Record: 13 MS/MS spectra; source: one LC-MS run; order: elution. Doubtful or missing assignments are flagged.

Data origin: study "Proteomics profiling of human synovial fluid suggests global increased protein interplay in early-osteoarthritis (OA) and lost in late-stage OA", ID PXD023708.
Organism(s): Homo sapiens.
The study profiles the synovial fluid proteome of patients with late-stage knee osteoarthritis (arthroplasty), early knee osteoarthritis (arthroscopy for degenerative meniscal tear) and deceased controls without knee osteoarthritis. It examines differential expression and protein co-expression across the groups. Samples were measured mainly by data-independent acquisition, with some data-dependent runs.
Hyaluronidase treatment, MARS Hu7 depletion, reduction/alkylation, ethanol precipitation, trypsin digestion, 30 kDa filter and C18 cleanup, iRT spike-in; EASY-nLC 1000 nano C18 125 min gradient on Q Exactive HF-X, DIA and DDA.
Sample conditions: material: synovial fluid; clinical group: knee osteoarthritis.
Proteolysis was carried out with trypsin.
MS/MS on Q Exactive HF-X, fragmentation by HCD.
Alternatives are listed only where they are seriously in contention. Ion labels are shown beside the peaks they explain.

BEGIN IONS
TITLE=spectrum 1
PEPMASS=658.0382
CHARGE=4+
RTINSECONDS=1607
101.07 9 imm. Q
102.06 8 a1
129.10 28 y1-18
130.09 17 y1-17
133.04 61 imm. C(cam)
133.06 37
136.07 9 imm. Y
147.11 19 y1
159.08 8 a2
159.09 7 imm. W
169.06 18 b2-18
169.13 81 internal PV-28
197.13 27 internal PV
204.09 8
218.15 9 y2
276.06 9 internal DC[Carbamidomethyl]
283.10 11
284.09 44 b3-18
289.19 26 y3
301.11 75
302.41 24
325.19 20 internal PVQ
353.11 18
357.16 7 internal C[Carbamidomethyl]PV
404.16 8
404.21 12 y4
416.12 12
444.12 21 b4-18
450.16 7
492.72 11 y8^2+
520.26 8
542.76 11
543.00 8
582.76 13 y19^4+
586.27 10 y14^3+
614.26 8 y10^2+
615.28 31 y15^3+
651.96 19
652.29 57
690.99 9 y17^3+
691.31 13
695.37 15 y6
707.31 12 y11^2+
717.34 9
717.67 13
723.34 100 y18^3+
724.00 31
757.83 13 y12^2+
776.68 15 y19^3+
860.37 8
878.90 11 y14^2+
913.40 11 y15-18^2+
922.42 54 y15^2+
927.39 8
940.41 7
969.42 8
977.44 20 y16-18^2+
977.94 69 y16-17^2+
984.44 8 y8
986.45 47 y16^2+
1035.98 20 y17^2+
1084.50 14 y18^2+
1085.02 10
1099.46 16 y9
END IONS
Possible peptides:
1. EGDC[Carbamidomethyl]PVQSGK[Carbamidomethyl]TWQDC[Carbamidomethyl]EYKDAAK, probability 70%
2. anything else, probability 30%

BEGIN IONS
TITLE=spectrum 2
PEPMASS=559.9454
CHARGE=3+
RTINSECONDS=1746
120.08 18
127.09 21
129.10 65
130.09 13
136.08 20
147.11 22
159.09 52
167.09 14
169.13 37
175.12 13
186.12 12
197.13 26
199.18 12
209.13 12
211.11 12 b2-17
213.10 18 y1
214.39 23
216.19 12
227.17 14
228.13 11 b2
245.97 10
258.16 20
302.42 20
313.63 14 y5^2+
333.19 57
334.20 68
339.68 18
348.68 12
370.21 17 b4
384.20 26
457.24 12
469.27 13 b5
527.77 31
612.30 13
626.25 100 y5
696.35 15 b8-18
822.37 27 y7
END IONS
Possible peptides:
1. VQAAVGTSAAPVPSDNH[Carbamidomethyl], probability 40%
2. anything else, probability 60%

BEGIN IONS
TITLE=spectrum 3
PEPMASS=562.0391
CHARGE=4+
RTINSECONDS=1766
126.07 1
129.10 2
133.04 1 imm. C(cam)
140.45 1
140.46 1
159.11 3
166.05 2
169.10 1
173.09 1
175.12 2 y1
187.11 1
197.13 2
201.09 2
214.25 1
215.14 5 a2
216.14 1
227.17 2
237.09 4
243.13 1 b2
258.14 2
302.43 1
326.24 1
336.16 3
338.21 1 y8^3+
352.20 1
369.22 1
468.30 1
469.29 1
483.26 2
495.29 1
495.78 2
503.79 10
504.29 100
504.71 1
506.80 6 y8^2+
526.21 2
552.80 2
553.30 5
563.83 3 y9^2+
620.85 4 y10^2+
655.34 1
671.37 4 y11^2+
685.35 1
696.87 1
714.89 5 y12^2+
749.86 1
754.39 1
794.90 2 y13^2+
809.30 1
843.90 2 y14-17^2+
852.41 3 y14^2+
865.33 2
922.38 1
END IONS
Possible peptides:
1. EILSVDC[Carbamidomethyl]STNNPSQAK[Carbamidomethyl]LRR, probability 65%
2. anything else, probability 35%

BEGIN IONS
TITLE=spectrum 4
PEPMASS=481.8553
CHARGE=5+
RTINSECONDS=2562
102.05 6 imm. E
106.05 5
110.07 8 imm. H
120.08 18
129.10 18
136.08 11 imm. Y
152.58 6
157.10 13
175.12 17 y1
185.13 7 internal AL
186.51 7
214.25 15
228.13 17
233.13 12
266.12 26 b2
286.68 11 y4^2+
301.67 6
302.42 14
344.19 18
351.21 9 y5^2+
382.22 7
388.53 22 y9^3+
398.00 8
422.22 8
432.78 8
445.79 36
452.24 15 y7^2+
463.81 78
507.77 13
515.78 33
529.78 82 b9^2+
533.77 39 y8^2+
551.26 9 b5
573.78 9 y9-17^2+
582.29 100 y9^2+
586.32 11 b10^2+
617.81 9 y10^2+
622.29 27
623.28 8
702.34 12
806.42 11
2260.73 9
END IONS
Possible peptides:
1. [Carbamidomethyl]-AHVDALRTHLAPYSDELRQR, probability 50%
2. AH[Carbamidomethyl]VDALRTHLAPYSDELRQR, probability 25%
3. anything else, probability 25%
These differ only in where the modification sits.

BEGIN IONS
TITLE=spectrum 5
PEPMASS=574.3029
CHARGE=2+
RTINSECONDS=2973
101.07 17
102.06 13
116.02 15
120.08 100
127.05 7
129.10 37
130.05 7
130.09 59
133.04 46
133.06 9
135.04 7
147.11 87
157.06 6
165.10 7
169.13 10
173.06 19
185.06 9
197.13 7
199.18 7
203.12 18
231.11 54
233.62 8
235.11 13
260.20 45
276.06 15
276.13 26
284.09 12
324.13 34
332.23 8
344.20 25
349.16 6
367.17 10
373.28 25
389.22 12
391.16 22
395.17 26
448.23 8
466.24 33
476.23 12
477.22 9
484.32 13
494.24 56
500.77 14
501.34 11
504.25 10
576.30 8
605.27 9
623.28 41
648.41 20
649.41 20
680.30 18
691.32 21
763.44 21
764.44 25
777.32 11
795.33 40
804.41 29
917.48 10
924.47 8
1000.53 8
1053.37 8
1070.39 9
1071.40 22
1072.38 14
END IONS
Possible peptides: no confident match

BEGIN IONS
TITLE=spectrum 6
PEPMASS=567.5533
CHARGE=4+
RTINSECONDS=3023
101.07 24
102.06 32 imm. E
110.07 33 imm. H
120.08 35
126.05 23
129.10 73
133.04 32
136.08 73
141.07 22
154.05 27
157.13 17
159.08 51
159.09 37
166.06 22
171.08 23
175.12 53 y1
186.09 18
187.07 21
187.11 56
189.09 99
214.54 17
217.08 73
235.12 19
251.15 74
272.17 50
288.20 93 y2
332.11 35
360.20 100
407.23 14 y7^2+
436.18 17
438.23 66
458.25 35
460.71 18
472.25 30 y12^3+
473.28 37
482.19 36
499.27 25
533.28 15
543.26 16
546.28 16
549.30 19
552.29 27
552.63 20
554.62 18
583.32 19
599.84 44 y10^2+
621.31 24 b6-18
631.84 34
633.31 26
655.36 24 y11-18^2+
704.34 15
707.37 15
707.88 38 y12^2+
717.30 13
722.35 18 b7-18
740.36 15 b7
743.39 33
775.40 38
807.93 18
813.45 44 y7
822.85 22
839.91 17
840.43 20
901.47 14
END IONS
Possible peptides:
1. ATEHLSTLSEKAK[Carboxymethyl]PALEDLR, probability 20%
2. ATEHLSTLSEK[Carboxymethyl]AKPALEDLR, probability 20%
3. anything else, probability 60%
These differ only in where the modification sits.

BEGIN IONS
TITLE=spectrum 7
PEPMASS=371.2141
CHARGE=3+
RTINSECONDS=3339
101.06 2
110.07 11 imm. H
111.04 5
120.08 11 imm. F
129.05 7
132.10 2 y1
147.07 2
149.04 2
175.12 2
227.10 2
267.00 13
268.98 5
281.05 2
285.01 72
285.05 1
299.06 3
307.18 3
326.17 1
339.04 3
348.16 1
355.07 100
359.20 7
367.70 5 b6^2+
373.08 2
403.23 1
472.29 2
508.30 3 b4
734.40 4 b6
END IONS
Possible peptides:
1. RTHLPEVFL, probability 50%
2. anything else, probability 50%

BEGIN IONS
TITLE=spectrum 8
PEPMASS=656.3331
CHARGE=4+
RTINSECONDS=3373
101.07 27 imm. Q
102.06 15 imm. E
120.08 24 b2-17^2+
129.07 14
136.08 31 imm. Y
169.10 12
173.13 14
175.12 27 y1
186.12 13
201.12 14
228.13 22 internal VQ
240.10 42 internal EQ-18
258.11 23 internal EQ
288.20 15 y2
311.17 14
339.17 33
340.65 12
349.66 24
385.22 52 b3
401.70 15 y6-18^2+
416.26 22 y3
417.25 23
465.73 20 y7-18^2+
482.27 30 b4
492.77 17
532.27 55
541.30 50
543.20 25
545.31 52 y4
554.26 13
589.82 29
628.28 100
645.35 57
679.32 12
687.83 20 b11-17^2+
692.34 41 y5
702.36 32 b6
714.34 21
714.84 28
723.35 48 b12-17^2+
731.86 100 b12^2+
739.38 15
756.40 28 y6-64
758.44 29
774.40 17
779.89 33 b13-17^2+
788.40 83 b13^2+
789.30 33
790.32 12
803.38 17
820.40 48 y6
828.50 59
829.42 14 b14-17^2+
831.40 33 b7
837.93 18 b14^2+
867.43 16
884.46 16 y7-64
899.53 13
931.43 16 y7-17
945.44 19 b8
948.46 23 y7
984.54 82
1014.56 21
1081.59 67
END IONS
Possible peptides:
1. RVEPYGENFNK[Carbamidomethyl]ALVQQM[Oxidation]EQLR, probability 70%
2. anything else, probability 30%

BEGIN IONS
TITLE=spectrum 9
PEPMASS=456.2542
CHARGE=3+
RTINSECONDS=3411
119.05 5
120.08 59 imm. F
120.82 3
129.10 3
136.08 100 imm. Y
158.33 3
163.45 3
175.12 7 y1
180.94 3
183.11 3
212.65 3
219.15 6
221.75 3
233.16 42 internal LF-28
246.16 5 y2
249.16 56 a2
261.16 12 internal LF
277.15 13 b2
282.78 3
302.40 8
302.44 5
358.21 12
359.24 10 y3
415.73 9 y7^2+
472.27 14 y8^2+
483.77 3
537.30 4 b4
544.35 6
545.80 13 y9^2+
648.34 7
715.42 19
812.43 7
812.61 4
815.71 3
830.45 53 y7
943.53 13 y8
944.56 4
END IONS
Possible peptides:
1. YLFLNGNK[Carboxymethyl]LAR, probability 70%
2. anything else, probability 30%

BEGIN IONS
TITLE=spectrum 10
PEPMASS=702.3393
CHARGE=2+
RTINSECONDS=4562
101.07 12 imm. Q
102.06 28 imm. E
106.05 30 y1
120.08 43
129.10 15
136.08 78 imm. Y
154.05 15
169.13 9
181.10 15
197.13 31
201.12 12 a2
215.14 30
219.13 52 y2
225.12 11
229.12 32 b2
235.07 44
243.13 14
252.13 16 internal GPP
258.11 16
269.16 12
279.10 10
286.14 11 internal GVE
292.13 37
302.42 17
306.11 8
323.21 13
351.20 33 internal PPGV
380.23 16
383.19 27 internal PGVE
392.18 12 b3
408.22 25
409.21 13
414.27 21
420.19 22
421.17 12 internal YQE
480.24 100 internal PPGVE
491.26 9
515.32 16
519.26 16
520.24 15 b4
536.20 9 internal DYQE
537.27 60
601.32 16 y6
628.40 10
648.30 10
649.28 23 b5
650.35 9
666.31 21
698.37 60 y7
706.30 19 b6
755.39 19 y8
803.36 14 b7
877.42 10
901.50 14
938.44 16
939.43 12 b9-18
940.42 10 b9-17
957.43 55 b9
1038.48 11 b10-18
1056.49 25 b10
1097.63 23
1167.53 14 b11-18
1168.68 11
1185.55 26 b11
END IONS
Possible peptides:
1. LDYQEGPPGVEIS, probability 99%
Monoisotopic mass: 1402.6616 Da
Error: +1.7 ppm
Share of listed intensity explained: 54%
Organism: Homo sapiens
Termini: one end was not made by the enzyme
Order not fixed by the main ion series: L1-D2, P8-G9

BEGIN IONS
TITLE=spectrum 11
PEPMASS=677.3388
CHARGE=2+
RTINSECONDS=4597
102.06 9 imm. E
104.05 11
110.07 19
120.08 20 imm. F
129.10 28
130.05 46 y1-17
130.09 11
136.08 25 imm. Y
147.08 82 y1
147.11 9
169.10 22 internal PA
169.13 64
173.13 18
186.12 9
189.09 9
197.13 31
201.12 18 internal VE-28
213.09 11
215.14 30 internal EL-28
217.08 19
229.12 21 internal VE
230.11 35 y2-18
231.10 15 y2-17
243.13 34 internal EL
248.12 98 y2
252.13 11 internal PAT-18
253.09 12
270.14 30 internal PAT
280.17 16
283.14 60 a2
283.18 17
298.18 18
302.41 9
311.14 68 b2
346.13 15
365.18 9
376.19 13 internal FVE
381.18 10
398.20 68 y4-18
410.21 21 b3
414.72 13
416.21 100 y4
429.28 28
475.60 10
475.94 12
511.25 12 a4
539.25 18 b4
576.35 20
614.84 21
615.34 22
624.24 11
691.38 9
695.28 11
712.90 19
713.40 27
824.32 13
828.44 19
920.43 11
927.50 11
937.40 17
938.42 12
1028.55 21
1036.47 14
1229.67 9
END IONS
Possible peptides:
1. YFVELGTQPATQ, probability 99%
Monoisotopic mass: 1352.6612 Da
Error: +1.3 ppm
Share of listed intensity explained: 56%
Organism: Homo sapiens
Termini: one end was not made by the enzyme
Order not fixed by the main ion series: Y1-F2, L5-Q8, P9-A10

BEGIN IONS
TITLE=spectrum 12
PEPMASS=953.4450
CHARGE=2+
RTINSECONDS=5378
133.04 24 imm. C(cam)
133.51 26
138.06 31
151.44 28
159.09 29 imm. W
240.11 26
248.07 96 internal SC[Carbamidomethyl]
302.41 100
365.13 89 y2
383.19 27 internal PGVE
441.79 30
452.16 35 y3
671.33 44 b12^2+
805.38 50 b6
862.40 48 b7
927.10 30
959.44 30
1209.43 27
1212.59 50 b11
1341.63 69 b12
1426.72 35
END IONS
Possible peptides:
1. RLDYQEGPPGVEISC[Carbamidomethyl]W, probability 90%
Monoisotopic mass: 1904.8727 Da
Error: +1.4 ppm
Share of listed intensity explained: 61%
Organism: Homo sapiens
Termini: one end was not made by the enzyme
Order not fixed by the main ion series: R1-E6, P8-V11, C15-W16

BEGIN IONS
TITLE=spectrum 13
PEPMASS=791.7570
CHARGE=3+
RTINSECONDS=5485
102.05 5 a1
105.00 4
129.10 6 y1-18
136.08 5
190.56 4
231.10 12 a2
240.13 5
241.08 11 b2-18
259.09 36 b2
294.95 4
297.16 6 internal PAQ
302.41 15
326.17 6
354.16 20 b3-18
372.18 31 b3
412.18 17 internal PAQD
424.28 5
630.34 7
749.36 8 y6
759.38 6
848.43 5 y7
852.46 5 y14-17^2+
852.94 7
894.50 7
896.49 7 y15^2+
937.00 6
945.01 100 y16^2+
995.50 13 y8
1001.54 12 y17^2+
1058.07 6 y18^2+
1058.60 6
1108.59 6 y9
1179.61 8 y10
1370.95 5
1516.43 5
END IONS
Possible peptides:
1. EELLPAQDIK[Carbamidomethyl]ALFVSEEEKK, probability 35%
2. anything else, probability 65%